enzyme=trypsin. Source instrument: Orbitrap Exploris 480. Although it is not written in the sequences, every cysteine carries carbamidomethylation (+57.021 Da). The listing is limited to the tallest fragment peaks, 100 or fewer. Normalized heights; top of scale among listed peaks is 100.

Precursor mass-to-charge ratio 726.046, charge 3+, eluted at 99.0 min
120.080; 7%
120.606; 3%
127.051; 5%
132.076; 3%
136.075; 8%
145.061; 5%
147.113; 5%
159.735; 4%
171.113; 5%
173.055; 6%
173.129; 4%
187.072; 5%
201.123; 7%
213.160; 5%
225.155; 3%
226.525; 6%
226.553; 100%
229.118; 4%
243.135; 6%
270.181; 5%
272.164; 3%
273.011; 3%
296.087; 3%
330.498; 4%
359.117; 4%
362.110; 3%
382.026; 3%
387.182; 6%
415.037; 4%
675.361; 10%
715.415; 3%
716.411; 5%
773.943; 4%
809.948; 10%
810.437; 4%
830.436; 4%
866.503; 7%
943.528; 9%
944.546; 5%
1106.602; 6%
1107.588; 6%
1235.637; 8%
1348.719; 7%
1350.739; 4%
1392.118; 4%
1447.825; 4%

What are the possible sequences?
GDADSIAVVLEYLDQLRGNK 0.99

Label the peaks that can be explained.
147.11 (y(1)) | 715.42 (y(6)) | 830.44 (y(7)) | 943.53 (y(8)) | 1106.60 (y(9)) | 1235.64 (y(10)) | 1348.72 (y(11)) | 773.94 (y(13)²⁺) | 173.06 (b(2)) | 359.12 (b(4)) | 145.06 (a(2)) | 270.18 (AVV internal) | 136.08 (Imm-Y)

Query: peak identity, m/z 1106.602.
The ion y(9) gives the peak at m/z 1106.602; it corresponds to the last 9 residues (YLDQLRGNK), charge 1+.